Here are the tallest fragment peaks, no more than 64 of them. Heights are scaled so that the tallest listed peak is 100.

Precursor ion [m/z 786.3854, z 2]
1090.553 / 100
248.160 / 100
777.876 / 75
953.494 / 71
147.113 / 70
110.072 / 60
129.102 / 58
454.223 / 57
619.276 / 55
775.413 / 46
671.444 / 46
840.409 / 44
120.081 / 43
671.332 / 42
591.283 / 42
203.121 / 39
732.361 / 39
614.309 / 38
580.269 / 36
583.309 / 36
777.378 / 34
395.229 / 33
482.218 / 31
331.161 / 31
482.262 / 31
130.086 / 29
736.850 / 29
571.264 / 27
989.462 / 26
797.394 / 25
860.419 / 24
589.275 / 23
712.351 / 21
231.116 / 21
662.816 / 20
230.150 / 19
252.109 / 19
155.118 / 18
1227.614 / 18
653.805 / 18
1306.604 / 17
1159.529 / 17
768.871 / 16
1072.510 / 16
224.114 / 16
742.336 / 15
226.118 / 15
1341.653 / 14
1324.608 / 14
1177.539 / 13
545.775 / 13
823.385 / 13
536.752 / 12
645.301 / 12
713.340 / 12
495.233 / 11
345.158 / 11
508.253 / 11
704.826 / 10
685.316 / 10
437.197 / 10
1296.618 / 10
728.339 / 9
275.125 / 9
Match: VMNHHLQETSFTK, confident, 99%
Mods: none; Formula: C68H106N20O21S; Intensity explained: 83%; Bond coverage: 12 of 12; Precursor neutral mass: 1570.756 Da; Residues whose order the peaks leave open: none
Annotated peaks:
1090.553 / 100 "y9"
248.160 / 100 "y2"
777.876 / 75 "p-NH3++"
953.494 / 71 "y8"
147.113 / 70 "y1"
110.072 / 60 "Imm-H"
129.102 / 58 "y1-H2O"
454.223 / 57 "a4"
619.276 / 55 "b5"
775.413 / 46 "unknown"
671.444 / 46 "unknown"
840.409 / 44 "y7"
120.081 / 43 "Imm-F"
671.332 / 42 "y11++"
591.283 / 42 "a5"
203.121 / 39 "a2"
732.361 / 39 "b6"
614.309 / 38 "y10++"
580.269 / 36 "b10-H2O++"
583.309 / 36 "y5"
777.378 / 34 "p-H2O++"
395.229 / 33 "y3"
482.218 / 31 "b4"
331.161 / 31 "unknown"
482.262 / 31 "y4"
130.086 / 29 "y1-NH3"
736.850 / 29 "y12++"
571.264 / 27 "unknown"
989.462 / 26 "b8"
797.394 / 25 "unknown"
860.419 / 24 "b7"
589.275 / 23 "b10++"
712.351 / 21 "y6"
231.116 / 21 "b2"
662.816 / 20 "unknown"
230.150 / 19 "y2-H2O"
252.109 / 19 "NH internal"
155.118 / 18 "unknown"
1227.614 / 18 "y10"
653.805 / 18 "b11-H2O++"
1306.604 / 17 "b11-H2O"
1159.529 / 17 "b10-H2O"
768.871 / 16 "unknown"
1072.510 / 16 "unknown"
224.114 / 16 "NH-CO internal"
742.336 / 15 "unknown"
226.118 / 15 "unknown"
1341.653 / 14 "y11"
1324.608 / 14 "b11"
1177.539 / 13 "b10"
545.775 / 13 "y9++"
823.385 / 13 "y7-NH3"
536.752 / 12 "b9-H2O++"
645.301 / 12 "unknown"
713.340 / 12 "unknown"
495.233 / 11 "b8++"
345.158 / 11 "b3"
508.253 / 11 "HLQE internal"
704.826 / 10 "unknown"
685.316 / 10 "unknown"
437.197 / 10 "unknown"
1296.618 / 10 "a11"
728.339 / 9 "y12-NH3++"
275.125 / 9 "HH internal"

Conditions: Organism(s): Homo sapiens. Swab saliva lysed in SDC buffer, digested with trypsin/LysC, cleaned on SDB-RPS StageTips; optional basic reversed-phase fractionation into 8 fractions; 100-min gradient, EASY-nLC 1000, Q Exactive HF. Sample conditions: material: saliva; clinical group: healthy; fraction: 8. Fragmented by HCD.